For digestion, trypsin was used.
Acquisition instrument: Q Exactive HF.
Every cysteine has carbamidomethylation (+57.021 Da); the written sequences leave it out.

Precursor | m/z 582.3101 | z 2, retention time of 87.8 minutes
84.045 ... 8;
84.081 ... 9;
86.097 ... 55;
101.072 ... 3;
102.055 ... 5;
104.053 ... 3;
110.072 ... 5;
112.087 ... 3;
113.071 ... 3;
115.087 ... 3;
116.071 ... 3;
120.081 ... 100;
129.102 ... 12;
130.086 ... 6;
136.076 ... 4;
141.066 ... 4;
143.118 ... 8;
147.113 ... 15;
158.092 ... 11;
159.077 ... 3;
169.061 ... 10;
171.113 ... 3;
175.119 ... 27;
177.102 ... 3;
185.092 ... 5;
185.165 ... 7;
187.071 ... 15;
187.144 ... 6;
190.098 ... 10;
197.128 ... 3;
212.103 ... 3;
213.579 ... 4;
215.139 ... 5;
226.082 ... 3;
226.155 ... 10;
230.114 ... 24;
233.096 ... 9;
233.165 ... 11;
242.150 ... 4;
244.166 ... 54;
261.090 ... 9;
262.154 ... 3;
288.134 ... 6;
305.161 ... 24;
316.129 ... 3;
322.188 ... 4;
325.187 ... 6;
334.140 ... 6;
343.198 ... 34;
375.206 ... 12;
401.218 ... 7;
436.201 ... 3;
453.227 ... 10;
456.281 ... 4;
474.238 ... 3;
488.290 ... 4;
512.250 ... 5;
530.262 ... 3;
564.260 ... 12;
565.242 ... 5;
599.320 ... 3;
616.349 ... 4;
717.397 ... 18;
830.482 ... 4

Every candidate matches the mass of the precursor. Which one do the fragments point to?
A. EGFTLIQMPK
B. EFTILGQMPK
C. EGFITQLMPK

It's C: EGFITQLMPK. The b and y ion matches total 7 for A, 3 for B and 9 for C.

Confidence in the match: confident
Interpreted peaks: 84.045 -> imm. E-H2O, 84.081 -> imm. K-NH3, 86.097 -> imm. L/I, 101.072 -> imm. Q, 102.055 -> a1, 104.053 -> imm. M, 120.081 -> imm. F, 129.102 -> y1-H2O, 130.086 -> y1-NH3, 147.113 -> y1, 159.077 -> a2, 169.061 -> b2-H2O, 187.071 -> b2, 187.144 -> int(IT-CO), 197.128 -> int(IT-H2O), 212.103 -> int(TQ-H2O), 215.139 -> int(IT), 226.155 -> y2-H2O, 230.114 -> int(TQ), 242.150 -> int(QL), 244.166 -> y2, 316.129 -> b3-H2O, 325.187 -> int(ITQ-H2O), 334.140 -> b3, 343.198 -> int(ITQ), 375.206 -> y3, 456.281 -> int(ITQL), 474.238 -> int(TQLM), 488.290 -> y4, 530.262 -> b5-H2O, 599.320 -> y5-NH3, 616.349 -> y5, 717.397 -> y6, 830.482 -> y7